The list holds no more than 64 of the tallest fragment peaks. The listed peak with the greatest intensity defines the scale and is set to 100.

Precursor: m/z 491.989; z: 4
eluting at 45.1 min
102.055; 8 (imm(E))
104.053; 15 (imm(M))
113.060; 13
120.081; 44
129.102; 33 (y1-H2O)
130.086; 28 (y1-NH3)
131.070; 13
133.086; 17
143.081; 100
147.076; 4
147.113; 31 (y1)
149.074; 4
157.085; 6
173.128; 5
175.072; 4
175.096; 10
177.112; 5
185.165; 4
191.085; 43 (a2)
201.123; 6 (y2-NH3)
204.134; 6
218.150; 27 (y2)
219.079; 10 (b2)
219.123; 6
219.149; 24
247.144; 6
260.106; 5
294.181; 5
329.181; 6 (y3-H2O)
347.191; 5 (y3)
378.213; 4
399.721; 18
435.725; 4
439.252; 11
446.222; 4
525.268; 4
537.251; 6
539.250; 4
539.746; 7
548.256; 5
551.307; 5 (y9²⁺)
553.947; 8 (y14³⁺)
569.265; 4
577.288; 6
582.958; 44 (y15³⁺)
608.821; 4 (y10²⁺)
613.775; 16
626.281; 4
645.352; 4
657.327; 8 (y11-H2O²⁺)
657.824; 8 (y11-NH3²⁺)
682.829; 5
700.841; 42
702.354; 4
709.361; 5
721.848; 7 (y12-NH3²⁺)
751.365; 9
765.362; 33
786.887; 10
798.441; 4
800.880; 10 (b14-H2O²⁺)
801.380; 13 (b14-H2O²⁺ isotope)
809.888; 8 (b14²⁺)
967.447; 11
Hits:
1. SMSSLQDDRDRVIDEAK | 0.99
Modifications: none; Intensity explained: 39%; Bonds covered: 7 of 16; From protein: Golgin subfamily B member 1 (GOLGB1, Q14789); Species: Homo sapiens

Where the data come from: Derived from Homo sapiens. Sample conditions: method: Q Exactive, LC-MS/MS. Digestion of the proteins employed trypsin. Peptides were fragmented with HCD.